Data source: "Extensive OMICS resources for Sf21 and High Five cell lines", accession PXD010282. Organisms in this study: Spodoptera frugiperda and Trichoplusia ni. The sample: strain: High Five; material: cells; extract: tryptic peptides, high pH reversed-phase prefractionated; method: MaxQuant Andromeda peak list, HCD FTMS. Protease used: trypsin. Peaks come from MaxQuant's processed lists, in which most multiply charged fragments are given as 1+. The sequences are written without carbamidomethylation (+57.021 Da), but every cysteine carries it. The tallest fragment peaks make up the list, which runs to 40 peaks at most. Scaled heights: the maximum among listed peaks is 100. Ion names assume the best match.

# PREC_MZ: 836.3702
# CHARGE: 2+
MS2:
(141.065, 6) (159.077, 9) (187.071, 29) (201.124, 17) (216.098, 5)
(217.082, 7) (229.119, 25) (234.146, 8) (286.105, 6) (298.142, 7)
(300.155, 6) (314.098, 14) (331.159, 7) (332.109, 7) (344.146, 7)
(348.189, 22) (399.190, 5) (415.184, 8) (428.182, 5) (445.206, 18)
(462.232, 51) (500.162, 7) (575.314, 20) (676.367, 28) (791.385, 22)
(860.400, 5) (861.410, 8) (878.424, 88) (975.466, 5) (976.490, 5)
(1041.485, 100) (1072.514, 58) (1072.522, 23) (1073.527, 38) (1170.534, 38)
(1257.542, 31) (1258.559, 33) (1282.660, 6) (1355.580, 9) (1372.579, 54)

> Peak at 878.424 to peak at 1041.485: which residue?
Observed difference: 163.061. Matching residue: tyrosine (Y). Residue mass: 163.063.

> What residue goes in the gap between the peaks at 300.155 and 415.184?
Observed difference: 115.029. Matching residue: aspartate (D). Residue mass: 115.027.

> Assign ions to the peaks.
y_9 1041.49; y_8 878.42; y_12 1372.58; y_4 462.23; y_10 1170.53; b_2 187.07; y_6 676.37; int DI 229.12; y_7 791.39; y_3 348.19; y_5 575.31; y_4-NH3 445.21; int DI-CO 201.12; int DSE-H2O 314.10; a_2 159.08; y_12-NH3 1355.58; y_2 234.15; b_4 415.18; y_3-NH3 331.16; int DSE 332.11; int DID 344.15; int SE 217.08; b_3 300.16; y_8-H2O 860.40

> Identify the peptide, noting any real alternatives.
ADIDSEYSDTLNNSK (prob. 99%)

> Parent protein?
Rho GTPase-activating protein 190 isoform X1 (LOC118280628, A0A9R0EY10, Spodoptera frugiperda), residues 1026 to 1040 (other genes whose proteins hold it: 2).